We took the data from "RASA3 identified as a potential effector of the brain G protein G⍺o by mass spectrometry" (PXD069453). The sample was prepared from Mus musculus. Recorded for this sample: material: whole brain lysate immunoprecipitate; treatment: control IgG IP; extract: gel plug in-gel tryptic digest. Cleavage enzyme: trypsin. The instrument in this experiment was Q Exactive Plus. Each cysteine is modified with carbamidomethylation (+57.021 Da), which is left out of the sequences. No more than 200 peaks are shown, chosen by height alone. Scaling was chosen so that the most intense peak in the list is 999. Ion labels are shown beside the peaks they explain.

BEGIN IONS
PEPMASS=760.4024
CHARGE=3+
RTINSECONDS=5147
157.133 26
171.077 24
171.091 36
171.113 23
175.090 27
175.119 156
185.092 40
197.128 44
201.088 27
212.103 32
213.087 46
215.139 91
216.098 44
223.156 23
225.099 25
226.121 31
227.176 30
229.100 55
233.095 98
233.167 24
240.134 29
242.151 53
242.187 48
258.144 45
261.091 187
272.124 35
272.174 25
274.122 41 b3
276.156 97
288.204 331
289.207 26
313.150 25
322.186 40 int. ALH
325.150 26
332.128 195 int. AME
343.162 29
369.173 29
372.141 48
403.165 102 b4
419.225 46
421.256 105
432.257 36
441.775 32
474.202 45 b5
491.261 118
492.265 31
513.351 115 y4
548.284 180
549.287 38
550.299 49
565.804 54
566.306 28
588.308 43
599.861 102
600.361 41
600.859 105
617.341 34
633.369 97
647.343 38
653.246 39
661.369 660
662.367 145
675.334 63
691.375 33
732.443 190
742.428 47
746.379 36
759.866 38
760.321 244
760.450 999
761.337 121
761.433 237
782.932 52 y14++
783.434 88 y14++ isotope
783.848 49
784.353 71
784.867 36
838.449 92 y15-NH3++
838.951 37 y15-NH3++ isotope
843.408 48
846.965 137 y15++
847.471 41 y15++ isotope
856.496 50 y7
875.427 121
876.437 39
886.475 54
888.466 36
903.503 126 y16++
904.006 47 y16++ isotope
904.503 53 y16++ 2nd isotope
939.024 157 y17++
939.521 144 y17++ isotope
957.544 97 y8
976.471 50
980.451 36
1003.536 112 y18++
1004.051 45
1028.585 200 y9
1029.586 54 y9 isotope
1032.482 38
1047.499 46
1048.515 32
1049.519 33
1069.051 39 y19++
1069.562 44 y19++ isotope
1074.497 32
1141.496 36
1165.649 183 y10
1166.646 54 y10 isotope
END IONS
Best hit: AAMEALQSQALHATSQQPLRK 0.99
Explained intensity: 26%
Backbone bonds with an ion: 11 of 20
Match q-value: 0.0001
Protein match: Septin-8 (Septin8, Q8CHH9)
Measured neutral mass: 2278.185 Da
Order not shown by the fragments: S8-L11, S15-Q17, P18-K21